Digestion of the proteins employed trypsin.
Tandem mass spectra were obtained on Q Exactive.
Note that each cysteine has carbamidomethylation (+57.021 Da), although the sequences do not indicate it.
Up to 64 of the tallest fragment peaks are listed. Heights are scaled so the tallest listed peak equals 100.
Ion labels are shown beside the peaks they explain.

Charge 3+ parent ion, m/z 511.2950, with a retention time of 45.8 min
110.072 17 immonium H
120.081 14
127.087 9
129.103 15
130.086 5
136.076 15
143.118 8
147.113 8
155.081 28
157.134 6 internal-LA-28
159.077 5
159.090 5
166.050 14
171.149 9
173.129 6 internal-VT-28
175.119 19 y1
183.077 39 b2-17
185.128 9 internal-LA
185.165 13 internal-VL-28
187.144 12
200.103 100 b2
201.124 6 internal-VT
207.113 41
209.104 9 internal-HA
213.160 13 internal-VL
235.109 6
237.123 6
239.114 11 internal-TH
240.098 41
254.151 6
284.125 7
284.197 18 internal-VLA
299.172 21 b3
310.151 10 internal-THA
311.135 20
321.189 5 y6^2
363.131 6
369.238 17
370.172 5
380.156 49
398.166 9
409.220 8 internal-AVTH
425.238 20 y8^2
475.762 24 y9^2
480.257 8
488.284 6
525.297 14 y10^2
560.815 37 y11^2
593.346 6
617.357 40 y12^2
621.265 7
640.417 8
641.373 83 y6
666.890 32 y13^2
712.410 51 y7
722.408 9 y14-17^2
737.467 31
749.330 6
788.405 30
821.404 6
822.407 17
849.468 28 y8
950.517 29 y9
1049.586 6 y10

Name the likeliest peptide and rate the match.
AQVLAVTHAPQVAAR - very strong, 99%

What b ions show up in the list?
b2 and b3.

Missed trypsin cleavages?
No.

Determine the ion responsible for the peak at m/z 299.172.
For m/z 299.172, the assignment is b3: the first 3 residues (AQV), charge 1+.